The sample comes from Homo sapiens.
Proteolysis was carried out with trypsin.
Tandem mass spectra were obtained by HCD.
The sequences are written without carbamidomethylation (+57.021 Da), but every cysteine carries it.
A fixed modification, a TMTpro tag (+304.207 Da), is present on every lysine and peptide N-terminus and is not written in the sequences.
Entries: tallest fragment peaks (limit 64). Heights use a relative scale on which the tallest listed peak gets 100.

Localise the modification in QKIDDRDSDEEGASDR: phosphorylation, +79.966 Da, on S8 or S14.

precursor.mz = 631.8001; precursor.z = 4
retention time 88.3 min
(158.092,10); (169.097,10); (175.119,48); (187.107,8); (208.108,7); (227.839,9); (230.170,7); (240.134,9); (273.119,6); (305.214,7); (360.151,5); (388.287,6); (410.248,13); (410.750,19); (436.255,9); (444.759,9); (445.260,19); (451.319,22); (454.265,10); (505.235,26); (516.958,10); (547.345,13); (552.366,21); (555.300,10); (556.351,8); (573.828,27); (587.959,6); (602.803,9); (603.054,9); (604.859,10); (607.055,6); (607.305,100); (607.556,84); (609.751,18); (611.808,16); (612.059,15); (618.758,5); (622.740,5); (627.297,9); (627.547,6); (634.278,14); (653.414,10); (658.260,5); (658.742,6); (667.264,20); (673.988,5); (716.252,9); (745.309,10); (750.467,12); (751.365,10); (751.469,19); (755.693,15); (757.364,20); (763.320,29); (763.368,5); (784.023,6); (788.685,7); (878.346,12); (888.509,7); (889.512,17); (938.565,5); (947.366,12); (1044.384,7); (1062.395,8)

The answer is S8, corresponding to QKIDDRDS(ph)DEEGASDR. Compatible with y(5) at 505.235, y(6) at 634.278 and y(7) at 763.320: S8. Not compatible: S14.

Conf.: 0.99
Explained peaks: 158.092 (y(1)-NH3), 175.119 (y(1)), 273.119 (y(2)-NH3), 305.214 (intact tag), 360.151 (y(3)-NH3), 505.235 (y(5)), 547.345 (b(4) 2+), 587.959 (b(9) 3+), 604.859 (b(5) 2+), 607.305 (prec-H3PO4 4+), 607.556 (prec-H3PO4 4+ iso1), 609.751 (y(11)-H3PO4 2+), 627.297 (prec-H2O 4+), 627.547 (prec-NH3 4+), 634.278 (y(6)), 658.742 (y(11) 2+), 667.264 (y(12)-H3PO4 2+), 673.988 (b(11) 3+), 716.252 (y(12) 2+), 745.309 (y(7)-H2O), 763.320 (y(7)), 784.023 (b(15) 3+), 878.346 (y(8)), 947.366 (y(9)-H3PO4), 1062.395 (y(10)-H3PO4)